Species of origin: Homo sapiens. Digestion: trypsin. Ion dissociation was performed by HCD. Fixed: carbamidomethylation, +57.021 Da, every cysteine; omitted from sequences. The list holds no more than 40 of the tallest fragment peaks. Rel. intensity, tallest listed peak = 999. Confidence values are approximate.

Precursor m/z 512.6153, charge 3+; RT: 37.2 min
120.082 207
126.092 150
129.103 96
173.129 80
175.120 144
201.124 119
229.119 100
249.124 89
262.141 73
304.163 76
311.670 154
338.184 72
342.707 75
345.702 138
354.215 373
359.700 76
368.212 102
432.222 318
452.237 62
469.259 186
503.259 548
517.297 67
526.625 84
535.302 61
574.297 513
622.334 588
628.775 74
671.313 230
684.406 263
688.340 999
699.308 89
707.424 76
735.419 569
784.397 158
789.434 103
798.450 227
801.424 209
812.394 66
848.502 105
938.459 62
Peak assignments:
175.120: y1
304.163: y2
311.670: b5 2+
359.700: b6-NH3 2+
368.212: b6 2+
432.222: y3
503.259: y4
517.297: b9 2+
574.297: y5
622.334: b5
671.313: y6-NH3
688.340: y6
707.424: a6
735.419: b6
784.397: y7-NH3
801.424: y7
848.502: b7
Putative IDs:
- [Acetyl]-SLHNKLLNAAQER (high, 85%)
- SLHNK[Acetyl]LLNAAQER (very low, 15%)
Localization is not certain.
PTMs: acetylation on the N-terminus
Intensity explained: 63%
Bond coverage: 8 of 12
From protein: DNA repair protein XRCC4 (XRCC4, Q13426)
Residues: 193-205
Species: Homo sapiens
Stretches of unproven order: S1-K5